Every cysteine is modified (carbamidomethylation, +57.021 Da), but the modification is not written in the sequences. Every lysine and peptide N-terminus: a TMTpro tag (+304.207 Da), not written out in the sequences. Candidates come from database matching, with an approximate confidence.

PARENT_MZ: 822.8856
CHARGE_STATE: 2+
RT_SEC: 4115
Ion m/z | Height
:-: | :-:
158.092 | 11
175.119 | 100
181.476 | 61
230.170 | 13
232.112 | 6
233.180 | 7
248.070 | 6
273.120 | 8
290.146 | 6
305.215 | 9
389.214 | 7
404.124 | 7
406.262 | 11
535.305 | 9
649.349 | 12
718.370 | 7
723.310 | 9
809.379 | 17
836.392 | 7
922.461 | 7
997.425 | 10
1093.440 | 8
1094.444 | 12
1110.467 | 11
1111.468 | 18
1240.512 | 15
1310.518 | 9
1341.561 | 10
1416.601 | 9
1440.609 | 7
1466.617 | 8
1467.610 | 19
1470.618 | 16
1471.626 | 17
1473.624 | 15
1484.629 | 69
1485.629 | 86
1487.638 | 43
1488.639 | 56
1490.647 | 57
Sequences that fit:
  TENCLSSCVDR (firm, 99%)
Modified residues: only the fixed ones
Precursor mass error: -0.1 ppm
Share of listed intensity explained: 29%
Bond coverage: 8 of 10
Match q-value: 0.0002
Observed mass: 1643.757 Da
Residues the ladder does not order: S6-C8
Identified fragments: 175.119 (y(1)), 809.379 (b(4)), 649.349 (b(3)), 406.262 (b(1)), 1110.467 (y(9)), 158.092 (y(1)-NH3), 723.310 (y(6)), 535.305 (b(2)), 305.215 (whole tag), 1093.440 (y(9)-NH3), 273.120 (y(2)-NH3), 404.124 (internal ENC), 836.392 (y(7)), 389.214 (y(3)), 922.461 (b(5)), 290.146 (y(2))

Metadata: The study's record names Homo sapiens and Mus musculus. The proteins underwent trypsin digestion. Fragmentation was carried out by HCD, with Orbitrap Eclipse as the instrument.